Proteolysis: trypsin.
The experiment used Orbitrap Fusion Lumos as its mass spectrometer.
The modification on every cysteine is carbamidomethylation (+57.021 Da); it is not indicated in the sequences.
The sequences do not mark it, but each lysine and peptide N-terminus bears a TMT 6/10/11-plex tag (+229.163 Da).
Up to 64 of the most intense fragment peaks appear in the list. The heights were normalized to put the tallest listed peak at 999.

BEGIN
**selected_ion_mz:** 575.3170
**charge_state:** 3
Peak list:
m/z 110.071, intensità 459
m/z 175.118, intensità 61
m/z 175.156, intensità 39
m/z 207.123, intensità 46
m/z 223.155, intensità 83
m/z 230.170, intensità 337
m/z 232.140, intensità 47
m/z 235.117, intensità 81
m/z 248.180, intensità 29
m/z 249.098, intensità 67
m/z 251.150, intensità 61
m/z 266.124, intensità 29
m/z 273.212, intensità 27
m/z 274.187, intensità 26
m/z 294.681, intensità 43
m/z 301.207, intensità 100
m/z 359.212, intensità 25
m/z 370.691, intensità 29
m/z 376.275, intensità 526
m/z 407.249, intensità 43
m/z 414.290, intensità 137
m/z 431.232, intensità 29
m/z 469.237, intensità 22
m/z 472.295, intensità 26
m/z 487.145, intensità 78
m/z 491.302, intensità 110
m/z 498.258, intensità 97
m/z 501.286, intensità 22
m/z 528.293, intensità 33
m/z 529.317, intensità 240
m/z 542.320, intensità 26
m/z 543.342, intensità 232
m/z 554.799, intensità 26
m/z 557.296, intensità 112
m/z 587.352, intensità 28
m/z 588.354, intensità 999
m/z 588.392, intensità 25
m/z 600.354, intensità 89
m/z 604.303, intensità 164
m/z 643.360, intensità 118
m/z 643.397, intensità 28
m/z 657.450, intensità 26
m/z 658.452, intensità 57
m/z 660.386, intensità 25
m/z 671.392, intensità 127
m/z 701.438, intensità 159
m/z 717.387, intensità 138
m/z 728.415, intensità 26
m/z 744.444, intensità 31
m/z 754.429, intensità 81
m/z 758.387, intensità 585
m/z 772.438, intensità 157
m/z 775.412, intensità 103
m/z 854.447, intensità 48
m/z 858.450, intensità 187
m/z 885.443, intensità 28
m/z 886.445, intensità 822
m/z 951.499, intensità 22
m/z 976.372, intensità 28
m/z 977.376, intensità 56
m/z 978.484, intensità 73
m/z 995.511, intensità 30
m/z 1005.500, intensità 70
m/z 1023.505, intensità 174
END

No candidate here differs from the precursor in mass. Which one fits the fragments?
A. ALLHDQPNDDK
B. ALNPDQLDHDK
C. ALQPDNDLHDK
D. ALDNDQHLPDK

D.

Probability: 0.99
Peak labels: 376.275 y1; 491.302 y2; 588.354 y3; 294.681 y3^2; 701.438 y4; 301.207 b1; 414.290 b2; 529.317 b3; 643.360 b4; 758.387 b5; 886.445 b6; 1023.505 b7; 1005.500 b7-H2O; 273.212 a1; 858.450 a6; 995.511 a7; 223.155 internal HL-CO; 251.150 internal HL; 266.124 internal QH; 110.071 immonium H; 230.170 tag ion